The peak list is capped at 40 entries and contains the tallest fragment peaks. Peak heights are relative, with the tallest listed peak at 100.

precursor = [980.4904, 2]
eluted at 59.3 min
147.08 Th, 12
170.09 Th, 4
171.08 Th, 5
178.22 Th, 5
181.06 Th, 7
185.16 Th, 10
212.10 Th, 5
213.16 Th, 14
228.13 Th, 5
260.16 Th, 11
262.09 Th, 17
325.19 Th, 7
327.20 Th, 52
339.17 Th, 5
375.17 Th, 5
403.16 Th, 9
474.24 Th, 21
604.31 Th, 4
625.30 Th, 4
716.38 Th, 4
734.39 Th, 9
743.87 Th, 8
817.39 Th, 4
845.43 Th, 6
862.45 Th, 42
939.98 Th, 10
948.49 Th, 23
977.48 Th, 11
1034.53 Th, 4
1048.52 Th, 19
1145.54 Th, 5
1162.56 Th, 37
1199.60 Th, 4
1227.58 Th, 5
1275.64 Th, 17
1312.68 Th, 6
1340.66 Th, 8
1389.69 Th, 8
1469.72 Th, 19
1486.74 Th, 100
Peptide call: VLNM(ox)PNLNADQRNGFIQ
Confidence: 99%
Formula: C83H134N26O27S
Mass error: +1.5 ppm
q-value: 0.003
Protein: Immunoglobulin G-binding protein A (spa, P38507)
Taxon: Staphylococcus aureus
Stretches of unproven order: V1-L2, R12-F15
Annotated peaks: y1 (147.08), a2 (185.16), internal PN (212.10), b2 (213.16), internal LN (228.13), y2 (260.16), internal NM(ox) (262.09), internal PNL (325.19), b3 (327.20), internal LNM(ox) (375.17), b4 (474.24), internal PNLNAD (625.30), y6 (734.39), y13^2 (743.87), y14^2 (817.39), y7-NH3 (845.43), y7 (862.45), precursor-CH4SO^2 (948.49), y8 (977.48), b10-CH4SO (1034.53), y9 (1048.52), y10-NH3 (1145.54), y10 (1162.56), y11 (1275.64), y12 (1389.69), y13-NH3 (1469.72), y13 (1486.74)

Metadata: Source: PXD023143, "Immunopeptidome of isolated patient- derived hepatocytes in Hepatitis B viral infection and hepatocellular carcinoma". Species: Homo sapiens. Sample details: extract: HLA-I bound peptides (immunoprecipitation). Undigested sample; no protease applied. The measurements used Orbitrap Fusion Lumos as the mass spectrometer and HCD for fragmentation.